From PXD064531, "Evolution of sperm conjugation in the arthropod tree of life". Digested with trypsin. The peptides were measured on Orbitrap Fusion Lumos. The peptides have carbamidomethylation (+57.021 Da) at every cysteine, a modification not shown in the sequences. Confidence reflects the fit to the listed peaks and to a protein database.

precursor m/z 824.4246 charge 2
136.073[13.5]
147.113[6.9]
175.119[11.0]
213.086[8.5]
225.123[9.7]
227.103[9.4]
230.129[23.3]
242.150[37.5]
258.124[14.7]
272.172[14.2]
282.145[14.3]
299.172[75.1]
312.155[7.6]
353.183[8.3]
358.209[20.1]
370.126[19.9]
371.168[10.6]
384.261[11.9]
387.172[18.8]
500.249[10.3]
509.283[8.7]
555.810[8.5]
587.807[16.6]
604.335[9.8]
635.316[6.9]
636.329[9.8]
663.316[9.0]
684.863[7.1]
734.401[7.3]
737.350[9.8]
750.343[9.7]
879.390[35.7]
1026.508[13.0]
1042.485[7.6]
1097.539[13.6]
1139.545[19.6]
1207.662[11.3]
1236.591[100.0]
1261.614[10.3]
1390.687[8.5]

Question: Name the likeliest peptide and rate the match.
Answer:
* LQGIPPSAFYSEPNK, 0.99

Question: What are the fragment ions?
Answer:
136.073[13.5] imm Y
147.113[6.9] y1
175.119[11.0] unassigned
213.086[8.5] unassigned
225.123[9.7] b2-NH3
227.103[9.4] internal EP
230.129[23.3] unassigned
242.150[37.5] b2
258.124[14.7] unassigned
272.172[14.2] unassigned
282.145[14.3] b3-NH3
299.172[75.1] b3
312.155[7.6] unassigned
353.183[8.3] internal PPSA
358.209[20.1] y3
370.126[19.9] unassigned
371.168[10.6] unassigned
384.261[11.9] unassigned
387.172[18.8] unassigned
500.249[10.3] internal PPSAF
509.283[8.7] unassigned
555.810[8.5] unassigned
587.807[16.6] unassigned
604.335[9.8] unassigned
635.316[6.9] unassigned
636.329[9.8] unassigned
663.316[9.0] internal PPSAFY
684.863[7.1] unassigned
734.401[7.3] unassigned
737.350[9.8] y6
750.343[9.7] unassigned
879.390[35.7] unassigned
1026.508[13.0] unassigned
1042.485[7.6] y9
1097.539[13.6] unassigned
1139.545[19.6] y10
1207.662[11.3] unassigned
1236.591[100.0] y11
1261.614[10.3] unassigned
1390.687[8.5] unassigned

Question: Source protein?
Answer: kynurenine--oxoglutarate transaminase (g.38060, A0A1B6FZW8, Cuerna arida), residues 182 to 196; number of other genes with the same peptide: 1.

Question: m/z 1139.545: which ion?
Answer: The peak at m/z 1139.545 comes from y10, that is, the last 10 residues (PSAFYSEPNK), charge 1+.

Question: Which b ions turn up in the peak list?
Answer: b2 and b3.